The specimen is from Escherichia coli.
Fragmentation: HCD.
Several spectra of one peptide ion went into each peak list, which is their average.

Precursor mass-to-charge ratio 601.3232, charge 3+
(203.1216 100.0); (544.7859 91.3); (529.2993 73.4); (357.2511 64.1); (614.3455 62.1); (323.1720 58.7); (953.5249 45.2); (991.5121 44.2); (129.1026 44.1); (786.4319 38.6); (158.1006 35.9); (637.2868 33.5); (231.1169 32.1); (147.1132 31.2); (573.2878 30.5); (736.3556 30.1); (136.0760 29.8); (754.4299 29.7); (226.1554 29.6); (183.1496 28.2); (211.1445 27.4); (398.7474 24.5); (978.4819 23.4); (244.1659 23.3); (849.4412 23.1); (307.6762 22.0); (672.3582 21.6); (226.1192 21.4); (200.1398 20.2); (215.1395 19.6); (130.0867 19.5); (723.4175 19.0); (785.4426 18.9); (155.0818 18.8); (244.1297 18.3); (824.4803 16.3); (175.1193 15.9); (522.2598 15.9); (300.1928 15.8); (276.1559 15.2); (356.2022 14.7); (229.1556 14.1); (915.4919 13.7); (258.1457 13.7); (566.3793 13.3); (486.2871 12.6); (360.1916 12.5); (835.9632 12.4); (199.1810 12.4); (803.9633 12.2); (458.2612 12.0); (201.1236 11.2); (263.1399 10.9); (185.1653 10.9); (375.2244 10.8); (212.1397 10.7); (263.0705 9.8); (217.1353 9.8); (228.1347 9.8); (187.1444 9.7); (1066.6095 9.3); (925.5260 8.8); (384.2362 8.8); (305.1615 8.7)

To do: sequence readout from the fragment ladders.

Precursor m/z 601.3232, charge 3+, neutral mass 1800.948 Da.

y series, read from the C-terminus, starting from water plus a proton (19.018):
y1 147.1132: +128.0954 = K
y2 276.1559: +129.0427 = E
y3 375.2244: +99.0685 = V
y4 522.2598: +147.0354 = M(+15.99)
y5 637.2868: +115.0270 = D
y6 736.3556: +99.0688 = V
y7 849.4412: +113.0856 = L/I
y8 978.4819: +129.0407 = E
MH+ exceeds the last y ion by 823.47, corresponding to a stretch that the mass alone does not identify

b ions in order from the N-terminus, measured from a proton (1.007):
b2 231.1169: +230.1096 = a mass that would fit E + T, or M + V
b4 486.2871: +255.1702 = a mass that would fit R + V
b5 614.3455: +128.0584 = Q
b7 824.4803: +210.1348 = a mass that would fit L/I + P
b8 953.5249: +129.0446 = E
b9 1066.6095: +113.0846 = L/I

Sequence with mass gaps: [230.1096 Da][255.1702 Da]Q[210.1348 Da]ELVDM(ox)VEK. Each L may be isoleucine.

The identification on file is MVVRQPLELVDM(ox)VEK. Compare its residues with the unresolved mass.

MV accounts for the 230.1096 gap (calc. 230.109).
VR accounts for the 255.1702 gap (calc. 255.170).
PL accounts for the 210.1348 gap (calc. 210.137).
Its calculated mass is 1800.948 Da, and the precursor gives 1800.948.

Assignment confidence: very strong
Ion assignments: 129.1026: y1-18; 130.0867: y1-17; 147.1132: y1; 203.1216: a2; 231.1169: b2; 258.1457: y2-18; 276.1559: y2; 307.6762: b5(2+); 356.2022: b6(2+); 375.2244: y3; 384.2362: internal VRQ; 458.2612: y4-64; 486.2871: b4; 522.2598: y4; 573.2878: y5-64; 614.3455: b5; 637.2868: y5; 672.3582: y6-64; 736.3556: y6; 754.4299: y13-64(2+); 785.4426: y7-64; 786.4319: y13(2+); 803.9633: y14-64(2+); 824.4803: b7; 835.9632: y14(2+); 849.4412: y7; 925.5260: a8; 953.5249: b8; 978.4819: y8; 1066.6095: b9